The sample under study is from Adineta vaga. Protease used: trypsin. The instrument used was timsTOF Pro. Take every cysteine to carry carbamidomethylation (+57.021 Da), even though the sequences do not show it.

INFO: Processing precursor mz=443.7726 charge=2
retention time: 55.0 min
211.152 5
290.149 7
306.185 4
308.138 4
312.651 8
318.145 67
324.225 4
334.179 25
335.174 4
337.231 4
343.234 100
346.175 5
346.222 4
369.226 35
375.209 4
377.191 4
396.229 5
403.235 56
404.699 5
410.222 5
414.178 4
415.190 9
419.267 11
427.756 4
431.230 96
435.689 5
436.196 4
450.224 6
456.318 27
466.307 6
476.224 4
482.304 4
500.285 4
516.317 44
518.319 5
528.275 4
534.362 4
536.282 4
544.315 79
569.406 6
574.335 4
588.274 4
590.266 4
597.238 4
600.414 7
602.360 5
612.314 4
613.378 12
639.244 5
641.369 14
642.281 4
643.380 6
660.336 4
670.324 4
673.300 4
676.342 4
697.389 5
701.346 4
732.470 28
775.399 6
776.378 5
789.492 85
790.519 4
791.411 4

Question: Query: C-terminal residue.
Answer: It is lysine (K).

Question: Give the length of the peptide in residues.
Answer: Residues: 8.

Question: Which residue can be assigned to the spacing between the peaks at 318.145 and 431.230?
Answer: For a gap of 113.085, the match is leucine or isoleucine (L/I), with residue mass 113.084.

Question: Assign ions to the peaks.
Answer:
343.234,y3
456.318,y4
569.406,y5
732.470,y6
789.492,y7
318.145,b3
431.230,b4
544.315,b5
641.369,b6
290.149,a3
403.235,a4
516.317,a5
334.179,int GYL

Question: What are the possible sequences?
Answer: PGYLIPVK (99%)

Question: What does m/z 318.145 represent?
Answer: mz=318.145; ion=b3; description=the first 3 residues (PGY), charge 1+

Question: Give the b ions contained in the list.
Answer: b3, b4, b5 and b6.

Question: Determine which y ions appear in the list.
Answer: y3, y4, y5, y6 and y7.

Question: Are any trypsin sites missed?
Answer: No missed cleavages.